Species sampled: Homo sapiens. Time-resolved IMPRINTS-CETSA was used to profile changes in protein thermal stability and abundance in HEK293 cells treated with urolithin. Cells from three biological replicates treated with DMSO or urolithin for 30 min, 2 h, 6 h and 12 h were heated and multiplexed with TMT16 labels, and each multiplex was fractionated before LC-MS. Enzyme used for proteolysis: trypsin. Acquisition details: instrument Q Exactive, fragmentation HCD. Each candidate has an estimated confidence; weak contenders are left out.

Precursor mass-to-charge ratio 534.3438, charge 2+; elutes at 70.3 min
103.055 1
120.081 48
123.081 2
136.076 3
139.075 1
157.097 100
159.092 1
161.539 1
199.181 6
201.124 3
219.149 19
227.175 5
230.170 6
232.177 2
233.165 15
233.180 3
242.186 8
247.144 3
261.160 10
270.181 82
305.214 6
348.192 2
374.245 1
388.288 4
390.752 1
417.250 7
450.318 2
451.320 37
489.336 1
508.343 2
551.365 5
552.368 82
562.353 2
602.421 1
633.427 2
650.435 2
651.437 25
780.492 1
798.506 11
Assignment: GVLFVTK[TMTpro] [confident, 98%]
Mods: a TMTpro tag on K7
Chemical formula: C45[13C]7H87N9[15N]2O12
Theoretical neutral mass: 1066.6711 Da
Mass error: +1.8 ppm
Explained intensity: 89%
Backbone bonds with an ion: 5 of 6
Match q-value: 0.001
Measured neutral mass: 1066.673 Da
Order not fixed by the main ion series: G1-V2
Labelled peaks:
imm. F 120.08
b2 157.10
int. VT 201.12
int. FV-CO 219.15
int. LF-CO 233.17
a3 242.19
int. FV 247.14
int. LF 261.16
b3 270.18
whole tag 305.21
int. FVT 348.19
y4-H2O^2+ 390.75
b4 417.25
y1 451.32
y2 552.37
y3-H2O 633.43
y3 651.44
y4-H2O 780.49
y4 798.51